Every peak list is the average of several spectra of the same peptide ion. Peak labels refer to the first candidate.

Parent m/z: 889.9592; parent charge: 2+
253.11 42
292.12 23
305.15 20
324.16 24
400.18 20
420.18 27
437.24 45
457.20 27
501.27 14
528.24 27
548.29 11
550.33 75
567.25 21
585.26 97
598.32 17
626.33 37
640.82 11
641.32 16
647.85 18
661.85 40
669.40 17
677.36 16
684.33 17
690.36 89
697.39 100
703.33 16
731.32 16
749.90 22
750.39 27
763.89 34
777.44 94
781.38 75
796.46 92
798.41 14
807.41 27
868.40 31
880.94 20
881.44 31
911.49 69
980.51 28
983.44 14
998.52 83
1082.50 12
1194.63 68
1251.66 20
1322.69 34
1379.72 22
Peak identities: 253.11 y2 +SF | 400.18 y3 +F | 457.20 y4 +G | 528.24 y5 +A | 585.26 y6 +G | 684.33 y7 +V | 781.38 y8 +P | 868.40 y9 +S | 983.44 y10 +D | 1082.50 y11 +V | 324.16 b3 +VSH | 437.24 b4 +I | 550.33 b5 +L | 697.39 b6 +F | 796.46 b7 +V | 911.49 b8 +D | 998.52 b9 +S | 548.29 b10++ +P | 1194.63 b11 +V | 1251.66 b12 +G | 626.33 b12++ | 1322.69 b13 +A | 661.85 b13++ | 1379.72 b14 +G | 690.36 b14++ | 763.89 b15++ +F | 807.41 b16++ +S | 567.25 y6-H2O | 980.51 b9-H2O | 798.41 b16-H2O++ | 669.40 a6 | 880.94 parent-H2O++ | 292.12 int(GFS) | 881.44 parent-H2O++ 13C
Matches: {"VSHILFVDSPVGAGFSF": "99%"}
Modifications: none
Share of listed intensity explained: 82%
Order taken from the database: V1-H3

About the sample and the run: Sample: Zea mays. Fragmentation used: CID.